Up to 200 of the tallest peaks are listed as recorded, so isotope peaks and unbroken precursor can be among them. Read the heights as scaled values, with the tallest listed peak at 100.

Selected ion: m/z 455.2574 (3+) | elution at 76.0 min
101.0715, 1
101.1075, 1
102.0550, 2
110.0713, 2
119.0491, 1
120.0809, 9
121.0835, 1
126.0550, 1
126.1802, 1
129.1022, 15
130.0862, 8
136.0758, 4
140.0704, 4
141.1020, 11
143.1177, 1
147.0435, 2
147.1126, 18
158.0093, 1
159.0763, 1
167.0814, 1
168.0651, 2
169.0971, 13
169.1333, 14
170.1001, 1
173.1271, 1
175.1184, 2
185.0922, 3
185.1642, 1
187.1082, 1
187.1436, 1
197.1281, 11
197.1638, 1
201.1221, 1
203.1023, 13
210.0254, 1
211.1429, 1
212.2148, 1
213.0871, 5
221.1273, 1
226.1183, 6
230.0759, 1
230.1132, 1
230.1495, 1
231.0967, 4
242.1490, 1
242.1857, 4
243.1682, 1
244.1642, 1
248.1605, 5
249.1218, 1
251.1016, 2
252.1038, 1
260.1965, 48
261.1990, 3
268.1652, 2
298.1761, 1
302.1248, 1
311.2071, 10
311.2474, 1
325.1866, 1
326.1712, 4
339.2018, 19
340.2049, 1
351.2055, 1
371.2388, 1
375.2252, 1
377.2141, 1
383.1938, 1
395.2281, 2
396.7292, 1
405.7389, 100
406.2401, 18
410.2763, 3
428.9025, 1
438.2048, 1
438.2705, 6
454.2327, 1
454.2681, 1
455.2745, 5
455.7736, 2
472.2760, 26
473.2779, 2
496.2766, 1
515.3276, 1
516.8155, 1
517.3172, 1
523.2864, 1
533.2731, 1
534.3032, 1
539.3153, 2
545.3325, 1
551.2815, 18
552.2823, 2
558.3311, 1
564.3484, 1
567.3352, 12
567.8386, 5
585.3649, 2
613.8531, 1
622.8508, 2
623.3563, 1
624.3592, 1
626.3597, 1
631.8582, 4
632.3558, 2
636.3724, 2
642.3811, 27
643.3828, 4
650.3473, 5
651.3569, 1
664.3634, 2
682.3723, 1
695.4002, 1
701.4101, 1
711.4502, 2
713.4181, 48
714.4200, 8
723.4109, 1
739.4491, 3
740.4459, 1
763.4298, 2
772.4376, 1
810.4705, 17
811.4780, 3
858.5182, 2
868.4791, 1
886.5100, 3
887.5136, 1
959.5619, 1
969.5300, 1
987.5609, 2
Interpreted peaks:
y1 147.1126
y2 248.1605
y3 395.2281
y5^2+ 298.1761
y7 763.4298
y9^2+ 516.8155
y10^2+ 567.3352
y11^2+ 631.8582
b2 231.0967
b9 969.5300
y1-H2O 129.1022
y1-NH3 130.0862
y2-H2O 230.1495
y3-H2O 377.2141
y10-H2O^2+ 558.3311
y11-H2O^2+ 622.8508
b2-H2O 213.0871
a2 203.1023
immonium K 101.1075
immonium E 102.0550
immonium F 120.0809
immonium F isotope 121.0835
y9^2+ isotope 517.3172
y10^2+ isotope 567.8386
y11-H2O^2+ isotope 623.3563
y11^2+ isotope 632.3558
Candidate peptides: {"TETIRPASIFTK": "99%"}
Formula: C61H102N16O19 | Theoretical neutral mass: 1362.7507 Da | Explained intensity: 18% | Bonds covered: 8 of 11 | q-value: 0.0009 | Protein match: Carnitine O-palmitoyltransferase 2, mitochondrial (Cpt2, P52825) | Protein positions: 499-510 | Precursor neutral mass: 1362.750 Da | Order not shown by the fragments: I4-R5, P6-A7, S8-I9
Probably co-isolated: VPAGLPDLK [z=2] - b2 197.1281, y2 260.1965, b3 268.1652, b4 325.1866, y3 375.2252, b5 438.2705, y4 472.2760, y6 642.3811, b7 650.3473, y7 713.4181, y8 810.4705

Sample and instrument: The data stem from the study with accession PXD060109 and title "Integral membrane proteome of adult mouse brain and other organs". Sampled organism(s): Mus musculus. Sample conditions: genotype: wild type; material: bladder; extract: integral membrane fraction (carbonate-extracted); time: adult. Digested with trypsin.